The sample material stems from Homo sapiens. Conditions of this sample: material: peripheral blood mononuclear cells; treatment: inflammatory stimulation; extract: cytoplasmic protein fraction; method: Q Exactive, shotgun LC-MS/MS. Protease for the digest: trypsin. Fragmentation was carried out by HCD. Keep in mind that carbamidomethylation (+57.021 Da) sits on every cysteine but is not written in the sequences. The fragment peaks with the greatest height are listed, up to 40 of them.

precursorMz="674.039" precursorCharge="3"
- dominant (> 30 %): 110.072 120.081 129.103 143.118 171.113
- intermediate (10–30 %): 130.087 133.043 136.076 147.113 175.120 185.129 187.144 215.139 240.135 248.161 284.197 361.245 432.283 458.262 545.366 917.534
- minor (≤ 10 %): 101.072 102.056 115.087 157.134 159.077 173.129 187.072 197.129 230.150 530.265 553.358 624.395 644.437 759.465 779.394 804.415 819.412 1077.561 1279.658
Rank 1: GLLTEKVTTCGTDVIALTK 99%
Modifications: only the fixed ones
Molecular formula: C87H154N22O30S
Calculated monoisotopic mass: 2019.0922 Da
Backbone bonds with an ion: 12 of 18
Source protein: BLOC-1-related complex subunit 7 (BORCS7, Q96B45)
Protein positions: 19-37
Species: Homo sapiens
Marked peaks:
- 102.056: imm(E)
- 129.103: y1-H2O
- 130.087: y1-NH3
- 133.043: imm(C(cam))
- 143.118: a2
- 147.113: y1
- 171.113: b2
- 230.150: y2-H2O
- 248.161: y2
- 284.197: b3
- 361.245: y3
- 432.283: y4
- 458.262: TEKV internal
- 545.366: y5
- 644.437: y6
- 759.465: y7
- 917.534: y9
- 1077.561: y10
- 1279.658: y12